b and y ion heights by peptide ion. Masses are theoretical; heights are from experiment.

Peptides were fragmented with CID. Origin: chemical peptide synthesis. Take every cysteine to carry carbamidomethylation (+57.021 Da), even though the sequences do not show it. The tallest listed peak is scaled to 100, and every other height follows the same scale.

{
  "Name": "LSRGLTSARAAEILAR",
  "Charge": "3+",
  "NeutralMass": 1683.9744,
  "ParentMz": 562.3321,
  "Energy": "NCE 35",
  "peaks": [
  {"peak_mz": 175.119, "rel": 12, "label": "y1"},
  {"peak_mz": 201.123, "rel": 2, "label": "b2"},
  {"peak_mz": 246.156, "rel": 4, "label": "y2"},
  {"peak_mz": 357.224, "rel": 6, "label": "b3"},
  {"peak_mz": 358.208, "rel": 2, "label": "b7(2+)"},
  {"peak_mz": 359.240, "rel": 7, "label": "y3"},
  {"peak_mz": 393.727, "rel": 1, "label": "b8(2+)"},
  {"peak_mz": 414.246, "rel": 3, "label": "b4"},
  {"peak_mz": 450.275, "rel": 5, "label": "y8(2+)"},
  {"peak_mz": 472.324, "rel": 69, "label": "y4"},
  {"peak_mz": 485.793, "rel": 7, "label": "y9(2+)"},
  {"peak_mz": 507.296, "rel": 5, "label": "b10(2+)"},
  {"peak_mz": 527.330, "rel": 7, "label": "b5"},
  {"peak_mz": 529.309, "rel": 10, "label": "y10(2+)"},
  {"peak_mz": 542.815, "rel": 20, "label": "b11(2+)"},
  {"peak_mz": 579.833, "rel": 16, "label": "y11(2+)"},
  {"peak_mz": 601.367, "rel": 19, "label": "y5"},
  {"peak_mz": 607.336, "rel": 55, "label": "b12(2+)"},
  {"peak_mz": 628.378, "rel": 6, "label": "b6"},
  {"peak_mz": 636.375, "rel": 9, "label": "y12(2+)"},
  {"peak_mz": 663.878, "rel": 43, "label": "b13(2+)"},
  {"peak_mz": 664.886, "rel": 91, "label": "y13(2+)"},
  {"peak_mz": 672.404, "rel": 27, "label": "y6"},
  {"peak_mz": 715.410, "rel": 5, "label": "b7"},
  {"peak_mz": 720.420, "rel": 45, "label": "b14(2+)"},
  {"peak_mz": 742.936, "rel": 19, "label": "y14(2+)"},
  {"peak_mz": 743.441, "rel": 36, "label": "y7"},
  {"peak_mz": 755.939, "rel": 100, "label": "b15(2+)"},
  {"peak_mz": 786.447, "rel": 9, "label": "b8"}
]
}

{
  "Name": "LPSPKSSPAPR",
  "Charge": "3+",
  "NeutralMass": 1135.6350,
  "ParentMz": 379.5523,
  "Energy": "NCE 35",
  "peaks": [
  {"peak_mz": 211.144, "rel": 20, "label": "b2"},
  {"peak_mz": 220.634, "rel": 15, "label": "y4(2+)"},
  {"peak_mz": 264.150, "rel": 1, "label": "y5(2+)"},
  {"peak_mz": 272.172, "rel": 8, "label": "y2"},
  {"peak_mz": 298.176, "rel": 3, "label": "b3"},
  {"peak_mz": 343.209, "rel": 4, "label": "y3"},
  {"peak_mz": 349.198, "rel": 5, "label": "b7(2+)"},
  {"peak_mz": 371.714, "rel": 3, "label": "y7(2+)"},
  {"peak_mz": 420.240, "rel": 14, "label": "y8(2+)"},
  {"peak_mz": 433.243, "rel": 3, "label": "b9(2+)"},
  {"peak_mz": 440.262, "rel": 10, "label": "y4"},
  {"peak_mz": 463.756, "rel": 57, "label": "y9(2+)"},
  {"peak_mz": 512.283, "rel": 100, "label": "y10(2+)"},
  {"peak_mz": 523.324, "rel": 3, "label": "b5"},
  {"peak_mz": 614.326, "rel": 3, "label": "y6"},
  {"peak_mz": 697.388, "rel": 3, "label": "b7"}
]
}

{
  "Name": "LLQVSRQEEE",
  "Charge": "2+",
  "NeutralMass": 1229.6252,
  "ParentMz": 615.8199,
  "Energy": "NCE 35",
  "peaks": [
  {"peak_mz": 227.175, "rel": 7, "label": "b2"},
  {"peak_mz": 277.103, "rel": 8, "label": "y2"},
  {"peak_mz": 355.234, "rel": 18, "label": "b3"},
  {"peak_mz": 389.172, "rel": 2, "label": "y6(2+)"},
  {"peak_mz": 406.146, "rel": 3, "label": "y3"},
  {"peak_mz": 413.251, "rel": 5, "label": "b7(2+)"},
  {"peak_mz": 438.707, "rel": 2, "label": "y7(2+)"},
  {"peak_mz": 454.302, "rel": 11, "label": "b4"},
  {"peak_mz": 477.772, "rel": 18, "label": "b8(2+)"},
  {"peak_mz": 502.736, "rel": 25, "label": "y8(2+)"},
  {"peak_mz": 534.204, "rel": 16, "label": "y4"},
  {"peak_mz": 541.334, "rel": 67, "label": "b5"},
  {"peak_mz": 542.293, "rel": 100, "label": "b9(2+)"},
  {"peak_mz": 559.278, "rel": 4, "label": "y9(2+)"},
  {"peak_mz": 690.305, "rel": 9, "label": "y5"},
  {"peak_mz": 697.436, "rel": 11, "label": "b6"},
  {"peak_mz": 777.337, "rel": 30, "label": "y6"},
  {"peak_mz": 825.494, "rel": 13, "label": "b7"},
  {"peak_mz": 876.406, "rel": 22, "label": "y7"},
  {"peak_mz": 954.537, "rel": 56, "label": "b8"},
  {"peak_mz": 1004.464, "rel": 14, "label": "y8"},
  {"peak_mz": 1083.579, "rel": 18, "label": "b9"}
]
}

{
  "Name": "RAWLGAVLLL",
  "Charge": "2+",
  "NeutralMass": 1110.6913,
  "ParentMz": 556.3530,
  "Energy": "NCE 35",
  "peaks": [
  {"peak_mz": 245.186, "rel": 7, "label": "y2"},
  {"peak_mz": 358.270, "rel": 5, "label": "y3"},
  {"peak_mz": 377.722, "rel": 2, "label": "b7(2+)"},
  {"peak_mz": 434.264, "rel": 38, "label": "b8(2+)"},
  {"peak_mz": 457.338, "rel": 3, "label": "y4"},
  {"peak_mz": 490.806, "rel": 100, "label": "b9(2+)"},
  {"peak_mz": 528.376, "rel": 4, "label": "y5"},
  {"peak_mz": 655.367, "rel": 3, "label": "b6"},
  {"peak_mz": 754.436, "rel": 12, "label": "b7"},
  {"peak_mz": 867.520, "rel": 25, "label": "b8"},
  {"peak_mz": 980.604, "rel": 4, "label": "b9"}
]
}

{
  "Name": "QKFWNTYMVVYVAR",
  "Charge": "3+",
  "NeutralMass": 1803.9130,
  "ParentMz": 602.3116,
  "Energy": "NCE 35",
  "peaks": [
  {"peak_mz": 175.119, "rel": 3, "label": "y1"},
  {"peak_mz": 246.156, "rel": 10, "label": "y2"},
  {"peak_mz": 257.161, "rel": 1, "label": "b2"},
  {"peak_mz": 295.658, "rel": 2, "label": "b4(2+)"},
  {"peak_mz": 304.182, "rel": 7, "label": "y5(2+)"},
  {"peak_mz": 345.224, "rel": 24, "label": "y3"},
  {"peak_mz": 352.679, "rel": 2, "label": "b5(2+)"},
  {"peak_mz": 353.716, "rel": 10, "label": "y6(2+)"},
  {"peak_mz": 403.203, "rel": 3, "label": "b6(2+)"},
  {"peak_mz": 404.229, "rel": 2, "label": "b3"},
  {"peak_mz": 419.236, "rel": 12, "label": "y7(2+)"},
  {"peak_mz": 484.735, "rel": 14, "label": "b7(2+)"},
  {"peak_mz": 500.768, "rel": 7, "label": "y8(2+)"},
  {"peak_mz": 508.288, "rel": 100, "label": "y4"},
  {"peak_mz": 550.255, "rel": 27, "label": "b8(2+)"},
  {"peak_mz": 551.292, "rel": 8, "label": "y9(2+)"},
  {"peak_mz": 607.356, "rel": 49, "label": "y5"},
  {"peak_mz": 608.313, "rel": 18, "label": "y10(2+)"},
  {"peak_mz": 649.324, "rel": 46, "label": "b10(2+)"},
  {"peak_mz": 701.353, "rel": 3, "label": "y11(2+)"},
  {"peak_mz": 704.352, "rel": 2, "label": "b5"},
  {"peak_mz": 706.425, "rel": 47, "label": "y6"},
  {"peak_mz": 730.855, "rel": 10, "label": "b11(2+)"},
  {"peak_mz": 774.887, "rel": 9, "label": "y12(2+)"},
  {"peak_mz": 780.389, "rel": 14, "label": "b12(2+)"},
  {"peak_mz": 805.399, "rel": 6, "label": "b6"},
  {"peak_mz": 815.908, "rel": 8, "label": "b13(2+)"},
  {"peak_mz": 837.465, "rel": 44, "label": "y7"},
  {"peak_mz": 838.935, "rel": 17, "label": "y13(2+)"},
  {"peak_mz": 968.462, "rel": 11, "label": "b7"},
  {"peak_mz": 1000.528, "rel": 6, "label": "y8"},
  {"peak_mz": 1099.503, "rel": 7, "label": "b8"},
  {"peak_mz": 1101.576, "rel": 2, "label": "y9"},
  {"peak_mz": 1198.571, "rel": 4, "label": "b9"}
]
}

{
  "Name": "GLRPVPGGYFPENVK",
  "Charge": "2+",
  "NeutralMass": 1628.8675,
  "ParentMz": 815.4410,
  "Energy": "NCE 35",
  "peaks": [
  {"peak_mz": 246.181, "rel": 1, "label": "y2"},
  {"peak_mz": 327.214, "rel": 10, "label": "b3"},
  {"peak_mz": 360.224, "rel": 8, "label": "y3"},
  {"peak_mz": 522.785, "rel": 4, "label": "b10(2+)"},
  {"peak_mz": 523.335, "rel": 25, "label": "b5"},
  {"peak_mz": 554.277, "rel": 4, "label": "y10(2+)"},
  {"peak_mz": 571.311, "rel": 3, "label": "b11(2+)"},
  {"peak_mz": 586.320, "rel": 39, "label": "y5"},
  {"peak_mz": 603.811, "rel": 3, "label": "y11(2+)"},
  {"peak_mz": 635.833, "rel": 3, "label": "b12(2+)"},
  {"peak_mz": 677.409, "rel": 7, "label": "b7"},
  {"peak_mz": 692.854, "rel": 10, "label": "b13(2+)"},
  {"peak_mz": 730.388, "rel": 8, "label": "y13(2+)"},
  {"peak_mz": 733.388, "rel": 13, "label": "y6"},
  {"peak_mz": 734.431, "rel": 6, "label": "b8"},
  {"peak_mz": 742.388, "rel": 40, "label": "b14(2+)"},
  {"peak_mz": 786.930, "rel": 4, "label": "y14(2+)"},
  {"peak_mz": 896.451, "rel": 3, "label": "y7"},
  {"peak_mz": 897.494, "rel": 18, "label": "b9"},
  {"peak_mz": 953.473, "rel": 4, "label": "y8"},
  {"peak_mz": 1010.494, "rel": 2, "label": "y9"},
  {"peak_mz": 1044.562, "rel": 100, "label": "b10"},
  {"peak_mz": 1107.547, "rel": 25, "label": "y10"},
  {"peak_mz": 1141.615, "rel": 3, "label": "b11"},
  {"peak_mz": 1270.658, "rel": 18, "label": "b12"},
  {"peak_mz": 1303.668, "rel": 20, "label": "y12"},
  {"peak_mz": 1384.701, "rel": 12, "label": "b13"},
  {"peak_mz": 1483.769, "rel": 17, "label": "b14"}
]
}

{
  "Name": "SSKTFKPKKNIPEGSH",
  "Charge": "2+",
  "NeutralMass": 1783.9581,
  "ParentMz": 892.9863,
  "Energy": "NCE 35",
  "peaks": [
  {"peak_mz": 300.130, "rel": 12, "label": "y3"},
  {"peak_mz": 404.214, "rel": 12, "label": "b4"},
  {"peak_mz": 429.173, "rel": 3, "label": "y4"},
  {"peak_mz": 505.275, "rel": 3, "label": "y9(2+)"},
  {"peak_mz": 526.226, "rel": 51, "label": "y5"},
  {"peak_mz": 551.282, "rel": 8, "label": "b5"},
  {"peak_mz": 617.849, "rel": 3, "label": "y11(2+)"},
  {"peak_mz": 639.310, "rel": 5, "label": "y6"},
  {"peak_mz": 679.377, "rel": 25, "label": "b6"},
  {"peak_mz": 691.383, "rel": 4, "label": "y12(2+)"},
  {"peak_mz": 741.907, "rel": 23, "label": "y13(2+)"},
  {"peak_mz": 743.425, "rel": 7, "label": "b13(2+)"},
  {"peak_mz": 753.353, "rel": 11, "label": "y7"},
  {"peak_mz": 771.936, "rel": 15, "label": "b14(2+)"},
  {"peak_mz": 776.430, "rel": 8, "label": "b7"},
  {"peak_mz": 805.954, "rel": 44, "label": "y14(2+)"},
  {"peak_mz": 815.452, "rel": 100, "label": "b15(2+)"},
  {"peak_mz": 881.448, "rel": 3, "label": "y8"},
  {"peak_mz": 904.525, "rel": 11, "label": "b8"},
  {"peak_mz": 1009.543, "rel": 7, "label": "y9"},
  {"peak_mz": 1032.620, "rel": 3, "label": "b9"},
  {"peak_mz": 1106.595, "rel": 93, "label": "y10"},
  {"peak_mz": 1146.663, "rel": 3, "label": "b10"},
  {"peak_mz": 1234.690, "rel": 7, "label": "y11"},
  {"peak_mz": 1259.747, "rel": 88, "label": "b11"},
  {"peak_mz": 1381.759, "rel": 1, "label": "y12"},
  {"peak_mz": 1485.842, "rel": 8, "label": "b13"},
  {"peak_mz": 1629.896, "rel": 7, "label": "b15"}
]
}

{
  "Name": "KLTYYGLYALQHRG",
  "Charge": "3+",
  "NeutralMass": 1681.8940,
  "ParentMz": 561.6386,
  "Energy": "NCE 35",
  "peaks": [
  {"peak_mz": 232.140, "rel": 2, "label": "y2"},
  {"peak_mz": 242.186, "rel": 3, "label": "b2"},
  {"peak_mz": 305.675, "rel": 4, "label": "y5(2+)"},
  {"peak_mz": 341.193, "rel": 5, "label": "y6(2+)"},
  {"peak_mz": 343.234, "rel": 1, "label": "b3"},
  {"peak_mz": 369.199, "rel": 14, "label": "y3"},
  {"peak_mz": 422.725, "rel": 6, "label": "y7(2+)"},
  {"peak_mz": 479.267, "rel": 4, "label": "y8(2+)"},
  {"peak_mz": 497.258, "rel": 24, "label": "y4"},
  {"peak_mz": 501.768, "rel": 3, "label": "b8(2+)"},
  {"peak_mz": 506.297, "rel": 2, "label": "b4"},
  {"peak_mz": 507.778, "rel": 6, "label": "y9(2+)"},
  {"peak_mz": 537.287, "rel": 9, "label": "b9(2+)"},
  {"peak_mz": 589.309, "rel": 7, "label": "y10(2+)"},
  {"peak_mz": 593.829, "rel": 2, "label": "b10(2+)"},
  {"peak_mz": 610.342, "rel": 18, "label": "y5"},
  {"peak_mz": 657.858, "rel": 2, "label": "b11(2+)"},
  {"peak_mz": 669.361, "rel": 2, "label": "b5"},
  {"peak_mz": 670.841, "rel": 9, "label": "y11(2+)"},
  {"peak_mz": 681.379, "rel": 17, "label": "y6"},
  {"peak_mz": 721.365, "rel": 42, "label": "y12(2+)"},
  {"peak_mz": 726.382, "rel": 7, "label": "b6"},
  {"peak_mz": 777.907, "rel": 100, "label": "y13(2+)"},
  {"peak_mz": 839.466, "rel": 11, "label": "b7"},
  {"peak_mz": 844.442, "rel": 8, "label": "y7"},
  {"peak_mz": 1002.529, "rel": 5, "label": "b8"},
  {"peak_mz": 1014.548, "rel": 2, "label": "y9"},
  {"peak_mz": 1073.567, "rel": 7, "label": "b9"},
  {"peak_mz": 1186.651, "rel": 1, "label": "b10"}
]
}